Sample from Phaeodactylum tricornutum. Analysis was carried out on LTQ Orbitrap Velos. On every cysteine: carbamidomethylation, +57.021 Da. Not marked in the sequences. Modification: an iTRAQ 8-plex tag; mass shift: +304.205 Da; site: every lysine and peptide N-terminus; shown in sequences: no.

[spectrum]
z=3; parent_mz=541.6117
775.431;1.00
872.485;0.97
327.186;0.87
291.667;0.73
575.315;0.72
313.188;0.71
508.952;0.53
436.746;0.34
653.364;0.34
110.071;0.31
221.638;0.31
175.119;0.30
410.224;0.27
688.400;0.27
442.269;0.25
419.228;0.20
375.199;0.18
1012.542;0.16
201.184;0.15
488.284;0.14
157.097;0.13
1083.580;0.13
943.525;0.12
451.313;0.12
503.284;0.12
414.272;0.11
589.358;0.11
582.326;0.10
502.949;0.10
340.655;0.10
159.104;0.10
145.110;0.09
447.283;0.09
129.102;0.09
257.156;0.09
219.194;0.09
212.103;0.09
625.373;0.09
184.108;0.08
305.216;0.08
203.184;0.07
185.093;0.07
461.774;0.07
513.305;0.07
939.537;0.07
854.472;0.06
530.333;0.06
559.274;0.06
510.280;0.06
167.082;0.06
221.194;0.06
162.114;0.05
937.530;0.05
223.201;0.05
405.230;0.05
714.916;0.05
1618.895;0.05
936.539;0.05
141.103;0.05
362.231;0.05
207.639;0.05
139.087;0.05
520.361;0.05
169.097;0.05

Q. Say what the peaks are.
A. 175.12 [y1] | 375.20 [y3] | 488.28 [y4] | 575.32 [y5] | 688.40 [y6] | 775.43 [y7] | 872.49 [y8] | 436.75 [y8++] | 943.53 [y9] | 442.27 [b1] | 221.64 [b1++] | 513.31 [b2] | 257.16 [b2++] | 340.66 [b3++] | 854.47 [y8-H2O] | 1012.54 [y10-H3PO4] | 1083.58 [y11-H3PO4] | 582.33 [b3-H3PO4] | 291.67 [b3-H3PO4++] | 653.36 [b4-H3PO4] | 327.19 [b4-H3PO4++] | 419.23 [b6-H3PO4++] | 559.27 [b8-H2O++] | 414.27 [a1] | 508.95 [p-H3PO4+++] | 141.10 [internal-AP-CO] | 157.10 [internal-PS-CO] | 167.08 [internal-PS-H2O] | 169.10 [internal-AP] | 185.09 [internal-PS] | 110.07 [imm H] | 305.22 [tag ion]

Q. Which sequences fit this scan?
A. HAS(+79.97)APSLSLAER, confident, 99%